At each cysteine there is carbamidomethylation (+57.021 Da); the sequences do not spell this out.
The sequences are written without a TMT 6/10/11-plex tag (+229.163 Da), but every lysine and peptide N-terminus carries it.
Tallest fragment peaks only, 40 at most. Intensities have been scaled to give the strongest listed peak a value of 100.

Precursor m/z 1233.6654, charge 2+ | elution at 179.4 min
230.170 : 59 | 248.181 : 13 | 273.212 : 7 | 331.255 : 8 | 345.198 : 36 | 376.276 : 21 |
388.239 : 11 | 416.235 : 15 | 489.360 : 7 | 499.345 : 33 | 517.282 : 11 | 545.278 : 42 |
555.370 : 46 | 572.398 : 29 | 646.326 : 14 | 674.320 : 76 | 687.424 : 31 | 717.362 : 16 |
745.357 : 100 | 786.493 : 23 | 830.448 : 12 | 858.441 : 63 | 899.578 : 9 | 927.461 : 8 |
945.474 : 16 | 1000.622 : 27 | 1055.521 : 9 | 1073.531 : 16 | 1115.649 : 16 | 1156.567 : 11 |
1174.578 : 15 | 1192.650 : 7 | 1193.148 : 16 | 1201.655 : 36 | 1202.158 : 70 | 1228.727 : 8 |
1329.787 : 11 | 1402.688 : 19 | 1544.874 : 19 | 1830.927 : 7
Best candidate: DAEEAISQTIDTIVDM(ox)IK - 90%
Precursor error: +7.5 ppm; Bonds covered: 13 of 17; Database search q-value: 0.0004; Protein match: Collagen alpha-1(VI) chain (COL6A1, P12109); Protein positions: 223-240; Organism: Homo sapiens
Peak identities:
b5: 745.36
b4: 674.32
parent-CH4SO²⁺ isotope: 1202.16
b6: 858.44
tag ion: 230.17
b3: 545.28
b1: 345.20
parent-CH4SO²⁺: 1201.66
y4-CH4SO: 687.42
y3-CH4SO: 572.40
y7-CH4SO: 1000.62
y5-CH4SO: 786.49
y1: 376.28
b11: 1402.69
y12-CH4SO: 1544.87
b7: 945.47
y8-CH4SO: 1115.65
b8: 1073.53
a5: 717.36
b2: 416.24
b9: 1174.58
a4: 646.33
a6: 830.45
a3: 517.28
y10-CH4SO: 1329.79
b9-H2O: 1156.57
a2: 388.24
y6-CH4SO: 899.58
b8-H2O: 1055.52
b7-H2O: 927.46
b15: 1830.93
y2: 489.36

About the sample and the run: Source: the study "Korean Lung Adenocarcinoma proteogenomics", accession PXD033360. Species of origin: Homo sapiens. Sample conditions: material: lung tissue; clinical group: never-smoker lung adenocarcinoma without EGFR or ALK alteration; extract: tryptic peptides, high-pH reversed-phase fraction, global proteome; fraction: 16. Proteins were subjected to digestion with trypsin. The peptide ions were fragmented by HCD; the mass spectrometer was Q Exactive.